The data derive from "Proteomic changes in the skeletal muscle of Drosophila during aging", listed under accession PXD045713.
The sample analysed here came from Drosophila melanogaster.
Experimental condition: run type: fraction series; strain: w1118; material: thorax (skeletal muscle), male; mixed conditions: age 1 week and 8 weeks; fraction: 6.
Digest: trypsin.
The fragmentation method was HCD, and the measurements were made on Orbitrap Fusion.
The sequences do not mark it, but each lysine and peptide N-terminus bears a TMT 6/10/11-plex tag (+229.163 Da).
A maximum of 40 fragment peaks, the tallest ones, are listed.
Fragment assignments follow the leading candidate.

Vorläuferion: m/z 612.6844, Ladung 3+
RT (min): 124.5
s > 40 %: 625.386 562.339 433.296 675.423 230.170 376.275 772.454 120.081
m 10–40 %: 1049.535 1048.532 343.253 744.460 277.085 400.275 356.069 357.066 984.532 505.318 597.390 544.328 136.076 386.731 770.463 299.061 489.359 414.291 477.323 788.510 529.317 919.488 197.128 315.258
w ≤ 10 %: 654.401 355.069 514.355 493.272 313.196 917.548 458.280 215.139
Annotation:
ion	m/z
y1 +K	376.275
y2 +G	433.296
y3 +E	562.339
y4 +L	675.423
y5 +I	788.510
y6 +E	917.548
b1 +L	343.253
b2 +G	400.275
b4 +PQ	625.386
b5 +F	772.454
b6 +M[Oxidation]	919.488
b7 +E	1048.532
y3-H2O	544.328
b7-CH4SO	984.532
a1	315.258
a4	597.390
a5	744.460
internal M[Oxidation]E	277.085
imm. F	120.081
intact tag	230.170
b7 isotope	1049.535
Top hit: LGPQFM[Oxidation]EILEGK
P(correct): 99%
Modified residues: oxidation on M6
Chemical formula: C78[13C]8H140N16[15N]2O23S
Calculated monoisotopic mass: 1835.0269 Da
Bonds covered: 10 of 11
Taxon: Drosophila melanogaster
Stretches of unproven order: P3-Q4